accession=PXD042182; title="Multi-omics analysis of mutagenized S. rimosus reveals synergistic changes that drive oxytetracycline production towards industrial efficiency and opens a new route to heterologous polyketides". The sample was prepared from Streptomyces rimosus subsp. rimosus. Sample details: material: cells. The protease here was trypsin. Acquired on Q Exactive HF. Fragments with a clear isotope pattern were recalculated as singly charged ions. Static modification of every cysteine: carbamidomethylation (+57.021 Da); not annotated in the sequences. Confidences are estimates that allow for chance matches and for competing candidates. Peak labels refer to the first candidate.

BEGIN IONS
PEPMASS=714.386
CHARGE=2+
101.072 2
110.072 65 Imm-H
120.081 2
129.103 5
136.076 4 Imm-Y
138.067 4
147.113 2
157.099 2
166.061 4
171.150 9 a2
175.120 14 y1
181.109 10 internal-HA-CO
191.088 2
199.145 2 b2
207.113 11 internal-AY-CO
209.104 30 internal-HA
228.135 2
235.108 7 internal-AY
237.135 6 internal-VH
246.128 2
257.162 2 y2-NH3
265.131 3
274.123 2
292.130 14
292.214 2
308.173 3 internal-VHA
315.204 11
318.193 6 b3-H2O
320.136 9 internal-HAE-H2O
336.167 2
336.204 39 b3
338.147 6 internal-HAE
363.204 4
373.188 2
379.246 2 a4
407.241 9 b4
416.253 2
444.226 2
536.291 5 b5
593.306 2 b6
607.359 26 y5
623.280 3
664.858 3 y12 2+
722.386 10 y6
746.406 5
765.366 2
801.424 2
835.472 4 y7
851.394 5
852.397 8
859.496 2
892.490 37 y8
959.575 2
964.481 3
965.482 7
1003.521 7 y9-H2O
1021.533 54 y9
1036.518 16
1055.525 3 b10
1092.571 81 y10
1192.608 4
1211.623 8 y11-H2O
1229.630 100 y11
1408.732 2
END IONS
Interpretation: VVHAEGLDAYVVR - confident
PTMs: none
Explained intensity: 81%
Bond coverage: 10 of 12
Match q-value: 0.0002
Protein: CTP synthase (pyrG, A0ABY3ZAP3)
Taxon: Streptomyces rimosus
Precursor neutral mass: 1426.757 Da
Residues whose order the peaks leave open: A9-Y10